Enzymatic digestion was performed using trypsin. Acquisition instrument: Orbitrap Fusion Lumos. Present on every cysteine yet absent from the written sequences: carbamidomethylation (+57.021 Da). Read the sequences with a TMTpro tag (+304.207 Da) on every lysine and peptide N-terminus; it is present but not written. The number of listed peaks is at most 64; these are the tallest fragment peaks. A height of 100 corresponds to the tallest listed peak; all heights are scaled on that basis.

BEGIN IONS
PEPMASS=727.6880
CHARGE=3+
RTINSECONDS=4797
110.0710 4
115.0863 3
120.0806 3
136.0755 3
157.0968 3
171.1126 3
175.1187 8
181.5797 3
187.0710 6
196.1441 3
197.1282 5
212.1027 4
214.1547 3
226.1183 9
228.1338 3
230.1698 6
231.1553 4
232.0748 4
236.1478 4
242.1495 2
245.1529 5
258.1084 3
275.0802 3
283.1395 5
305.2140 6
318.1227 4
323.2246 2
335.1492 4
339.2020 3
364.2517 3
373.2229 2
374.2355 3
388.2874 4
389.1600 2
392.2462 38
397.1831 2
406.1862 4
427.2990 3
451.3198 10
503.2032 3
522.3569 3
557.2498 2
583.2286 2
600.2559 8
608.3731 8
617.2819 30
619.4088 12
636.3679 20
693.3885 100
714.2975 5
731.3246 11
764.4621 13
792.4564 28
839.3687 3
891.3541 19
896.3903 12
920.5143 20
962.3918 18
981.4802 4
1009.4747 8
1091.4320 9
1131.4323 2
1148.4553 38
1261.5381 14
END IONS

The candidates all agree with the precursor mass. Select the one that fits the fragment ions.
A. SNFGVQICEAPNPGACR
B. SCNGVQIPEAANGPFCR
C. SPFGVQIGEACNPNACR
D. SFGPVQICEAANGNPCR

SPFGVQIGEACNPNACR, labeled C. The number of matched b and y ions is 4 for A, 3 for B, 15 for C and 8 for D.

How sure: secure
Marked peaks: immonium F = 120.0806, internal GV = 157.0968, internal IG = 171.1126, y1 = 175.1187, internal GE = 187.0710, internal NP = 212.1027, internal QI-CO = 214.1547, internal VQ = 228.1338, internal AC = 232.0748, internal QI = 242.1495, internal GEA = 258.1084, internal CN = 275.0802, internal PNA = 283.1395, cleaved tag = 305.2140, y2-NH3 = 318.1227, y2 = 335.1492, a1 = 364.2517, y3-NH3 = 389.1600, b1 = 392.2462, internal NPNA = 397.1831, y3 = 406.1862, y4-NH3 = 503.2032, y5-NH3 = 600.2559, a3 = 608.3731, y5 = 617.2819, b3 = 636.3679, b4 = 693.3885, y6-NH3 = 714.2975, y6 = 731.3246, a5 = 764.4621, b5 = 792.4564, y7 = 891.3541, b6 = 920.5143, y8 = 962.3918, y9 = 1091.4320, y10-NH3 = 1131.4323, y10 = 1148.4553, y11 = 1261.5381